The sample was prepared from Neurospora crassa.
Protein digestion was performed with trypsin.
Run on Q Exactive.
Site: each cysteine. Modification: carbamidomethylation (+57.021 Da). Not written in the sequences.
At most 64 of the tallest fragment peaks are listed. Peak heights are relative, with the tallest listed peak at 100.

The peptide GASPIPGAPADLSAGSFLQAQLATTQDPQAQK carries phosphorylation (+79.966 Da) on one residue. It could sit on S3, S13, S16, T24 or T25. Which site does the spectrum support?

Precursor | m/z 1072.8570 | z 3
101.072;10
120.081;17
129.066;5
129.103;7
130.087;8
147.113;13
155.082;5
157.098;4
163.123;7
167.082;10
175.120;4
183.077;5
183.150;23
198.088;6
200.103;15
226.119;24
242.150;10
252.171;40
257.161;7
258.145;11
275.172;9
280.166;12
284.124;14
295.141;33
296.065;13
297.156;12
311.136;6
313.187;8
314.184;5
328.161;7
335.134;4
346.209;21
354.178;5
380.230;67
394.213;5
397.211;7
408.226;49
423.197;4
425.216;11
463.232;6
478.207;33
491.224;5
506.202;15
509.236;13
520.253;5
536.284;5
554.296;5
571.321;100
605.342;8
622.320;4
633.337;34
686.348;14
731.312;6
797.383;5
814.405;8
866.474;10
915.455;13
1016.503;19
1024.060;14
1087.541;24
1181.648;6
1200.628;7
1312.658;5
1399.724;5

Site assignment: S3 (GAS[+79.9663]PIPGAPADLSAGSFLQAQLATTQDPQAQK). Judged by b3 at 296.065, b5 at 506.202 and b8 at 731.312, the fit is to S3 and not to S13. Checked against b3 at 296.065, b5 at 506.202 and b8 at 731.312: S3 fits, no fit for S16. The assignment to S3 agrees with b5 at 506.202, y9 at 1016.503 and y10 at 1087.541, while the assignment to T24 does not.

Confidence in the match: 99%
Annotation: [(101.072, "a2"), (120.081, "F immonium"), (129.066, "b2"), (129.103, "y1-H2O"), (130.087, "y1-NH3"), (147.113, "y1"), (155.082, "internal PG"), (198.088, "b3-H3PO4"), (200.103, "internal QA"), (226.119, "internal PQ"), (242.150, "internal LQ"), (257.161, "y2-H2O"), (258.145, "y2-NH3"), (275.172, "y2"), (284.124, "internal PAD"), (295.141, "b4-H3PO4"), (296.065, "b3"), (297.156, "internal PQA"), (313.187, "internal LQA"), (328.161, "internal QAQ"), (346.209, "y3"), (397.211, "internal PADL"), (408.226, "b5-H3PO4"), (425.216, "internal PQAQ"), (478.207, "a5"), (506.202, "b5"), (509.236, "internal PGAPAD"), (554.296, "y5-NH3"), (571.321, "y5"), (633.337, "b8-H3PO4"), (686.348, "y6"), (731.312, "b8"), (797.383, "y7-NH3"), (814.405, "y7"), (915.455, "y8"), (1016.503, "y9"), (1087.541, "y10"), (1200.628, "y11"), (1399.724, "y13")]